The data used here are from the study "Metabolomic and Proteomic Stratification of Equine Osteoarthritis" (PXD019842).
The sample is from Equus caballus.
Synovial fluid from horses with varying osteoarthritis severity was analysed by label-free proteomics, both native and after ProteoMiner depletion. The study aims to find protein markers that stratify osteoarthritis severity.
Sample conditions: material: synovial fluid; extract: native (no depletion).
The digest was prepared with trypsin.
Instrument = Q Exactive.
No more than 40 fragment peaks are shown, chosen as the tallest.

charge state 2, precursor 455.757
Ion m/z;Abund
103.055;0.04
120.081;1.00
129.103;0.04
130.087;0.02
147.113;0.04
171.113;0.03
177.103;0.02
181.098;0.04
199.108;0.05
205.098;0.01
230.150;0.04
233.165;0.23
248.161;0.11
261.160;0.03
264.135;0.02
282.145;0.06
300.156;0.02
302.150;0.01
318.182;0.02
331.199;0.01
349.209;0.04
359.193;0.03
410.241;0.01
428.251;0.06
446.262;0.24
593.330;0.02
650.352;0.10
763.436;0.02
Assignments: 147.11 [y1 +K]; 248.16 [y2 +T]; 349.21 [y3 +T]; 446.26 [y4 +P]; 593.33 [y5 +F]; 650.35 [y6 +G]; 763.44 [y7 +L]; 261.16 [b2 +FL]; 318.18 [b3 +G]; 129.10 [y1-H2O]; 130.09 [y1-NH3]; 230.15 [y2-H2O]; 331.20 [y3-H2O]; 428.25 [y4-H2O]; 233.17 [a2]; 171.11 [internal LG]; 177.10 [internal GF-CO]; 181.10 [internal PT-H2O]; 199.11 [internal PT]; 205.10 [internal GF]; 282.15 [internal PTT-H2O]; 300.16 [internal PTT]; 302.15 [internal GFP]; 120.08 [immonium F]
Possible identities:
#1 FLGFPTTK (confident)
Mods: none | Calculated mass: 909.4960 Da | Bond coverage: 7 of 7 | Observed mass: 909.499 Da | Residues the ladder does not order: none